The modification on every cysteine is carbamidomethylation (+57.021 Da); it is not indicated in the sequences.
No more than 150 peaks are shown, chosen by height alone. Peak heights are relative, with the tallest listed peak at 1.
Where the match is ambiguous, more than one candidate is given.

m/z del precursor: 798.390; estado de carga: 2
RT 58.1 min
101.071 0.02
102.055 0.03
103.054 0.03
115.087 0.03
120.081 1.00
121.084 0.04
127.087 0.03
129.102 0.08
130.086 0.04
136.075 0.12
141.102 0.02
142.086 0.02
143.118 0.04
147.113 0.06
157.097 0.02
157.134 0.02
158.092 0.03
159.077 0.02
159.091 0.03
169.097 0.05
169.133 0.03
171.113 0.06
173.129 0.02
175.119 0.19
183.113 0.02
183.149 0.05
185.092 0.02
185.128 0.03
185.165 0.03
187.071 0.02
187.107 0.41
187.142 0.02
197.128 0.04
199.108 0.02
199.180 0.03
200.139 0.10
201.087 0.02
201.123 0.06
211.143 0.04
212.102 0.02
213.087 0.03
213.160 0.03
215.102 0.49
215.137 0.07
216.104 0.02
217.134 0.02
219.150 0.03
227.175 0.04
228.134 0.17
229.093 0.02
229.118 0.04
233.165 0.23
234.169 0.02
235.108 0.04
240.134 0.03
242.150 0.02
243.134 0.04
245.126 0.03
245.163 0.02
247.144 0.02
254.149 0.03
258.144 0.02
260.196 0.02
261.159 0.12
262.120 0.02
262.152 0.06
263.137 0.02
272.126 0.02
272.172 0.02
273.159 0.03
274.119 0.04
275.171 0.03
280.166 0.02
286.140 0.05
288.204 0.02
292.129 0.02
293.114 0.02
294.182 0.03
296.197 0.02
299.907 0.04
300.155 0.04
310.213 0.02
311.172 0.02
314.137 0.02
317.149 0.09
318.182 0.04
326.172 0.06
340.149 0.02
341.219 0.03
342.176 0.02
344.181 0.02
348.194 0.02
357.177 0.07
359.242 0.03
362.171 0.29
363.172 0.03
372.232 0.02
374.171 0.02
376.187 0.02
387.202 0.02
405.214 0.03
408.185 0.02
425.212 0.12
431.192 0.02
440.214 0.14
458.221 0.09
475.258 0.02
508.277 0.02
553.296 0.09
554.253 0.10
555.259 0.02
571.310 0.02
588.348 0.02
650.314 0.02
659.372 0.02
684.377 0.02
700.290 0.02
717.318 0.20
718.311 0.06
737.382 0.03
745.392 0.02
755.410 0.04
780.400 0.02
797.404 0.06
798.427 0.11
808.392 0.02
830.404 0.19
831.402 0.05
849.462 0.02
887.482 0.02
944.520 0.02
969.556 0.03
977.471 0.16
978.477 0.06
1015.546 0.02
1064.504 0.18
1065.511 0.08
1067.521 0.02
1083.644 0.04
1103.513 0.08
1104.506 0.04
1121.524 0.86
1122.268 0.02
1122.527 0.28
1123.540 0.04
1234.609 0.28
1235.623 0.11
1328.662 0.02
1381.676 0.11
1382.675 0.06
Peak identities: imm. F = 120.081, y9 = 1121.524, b2 = 215.102, a2 = 187.107, b3 = 362.171, y9 M+1 = 1122.527, y10 = 1234.609, internal FL-CO = 233.165, y5 = 717.318, y6 = 830.404, y1 = 175.119, y8 = 1064.504, y7 = 977.471, y3 = 425.212, imm. Y = 136.075, internal FL = 261.159, y11 = 1381.676, y4 = 554.253, y9-H2O = 1103.513, y8 M+1 = 1065.511, y11 M+1 = 1382.675, internal LG = 171.113, y2 = 262.152, y7 M+1 = 978.477, y6 M+1 = 831.402, internal GSF-H2O = 274.119, imm. F M+1 = 121.084, internal LG-CO = 143.118, internal SF = 235.108, internal FLG = 318.182, internal LGS-H2O = 240.134, imm. E = 102.055, y2-NH3 = 245.126, internal FLGS = 405.214, internal VF-CO = 219.150, y1-NH3 = 158.092, b3 M+1 = 363.172, y3-NH3 = 408.185, y4 M+1 = 555.259, internal FL-CO M+1 = 234.169, internal GSF = 292.129, y5-NH3 = 700.290, internal VF = 247.144, b2 M+1 = 216.104, internal SFL = 348.194, b4 = 475.258, internal YE = 293.114, internal LGS = 258.144
Rank 1: DVFLGSFLYEYSR
Est. probability: 0.99
Mods: none; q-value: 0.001

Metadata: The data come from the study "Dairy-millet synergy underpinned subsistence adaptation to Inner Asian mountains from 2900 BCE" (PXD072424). Sample conditions: organism: Homo sapiens; material: dental calculus; extract: EDTA demineralization, FASP tryptic digest. Proteolysis was carried out with trypsin. Acquired on Q Exactive HF.